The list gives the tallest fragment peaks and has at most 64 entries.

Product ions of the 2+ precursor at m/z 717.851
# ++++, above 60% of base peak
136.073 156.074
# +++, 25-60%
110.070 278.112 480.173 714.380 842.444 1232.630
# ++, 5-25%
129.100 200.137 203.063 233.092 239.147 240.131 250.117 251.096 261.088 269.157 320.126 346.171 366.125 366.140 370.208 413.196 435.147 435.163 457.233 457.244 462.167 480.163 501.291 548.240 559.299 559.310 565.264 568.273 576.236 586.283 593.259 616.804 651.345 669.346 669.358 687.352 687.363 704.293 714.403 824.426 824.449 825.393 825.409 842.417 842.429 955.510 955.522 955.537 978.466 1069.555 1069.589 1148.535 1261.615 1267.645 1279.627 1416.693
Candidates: {"SDYNIQKESTLH": "very strong, 99%"}
Monoisotopic mass: 1433.6787 Da
Cleavages seen: 10 of 11
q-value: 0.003
Identified fragments: {"156.074": "y1", "269.157": "y2", "370.208": "y3", "457.244": "y4", "586.283": "y5", "714.380": "y6", "842.444": "y7", "955.522": "y8", "1069.555": "y9", "1232.630": "y10", "203.063": "b2", "366.125": "b3", "480.173": "b4", "593.259": "b5", "978.466": "b8", "1279.627": "b11", "568.273": "y5-H2O", "824.426": "y7-H2O", "825.409": "y7-NH3", "462.167": "b4-H2O", "576.236": "b5-NH3", "704.293": "b6-NH3", "1148.535": "b10-H2O", "1261.615": "b11-H2O", "565.264": "a5", "250.117": "int. YN-CO", "278.112": "int. YN", "110.070": "Imm-H", "136.073": "Imm-Y"}

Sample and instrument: The sample comes from Homo sapiens. Sample details: run type: fraction series; strain: IHW09084; material: HLA-homozygous B lymphoblastoid cells; medium: RPMI with 15% fetal bovine serum and sodium pyruvate; extract: HLA-DQ-bound peptides (SPVL3 antibody affinity eluate); fraction: RP-HPLC fraction 18. The peptides under study were measured in the absence of a protease digestion step. MS instrument: TripleTOF 5600.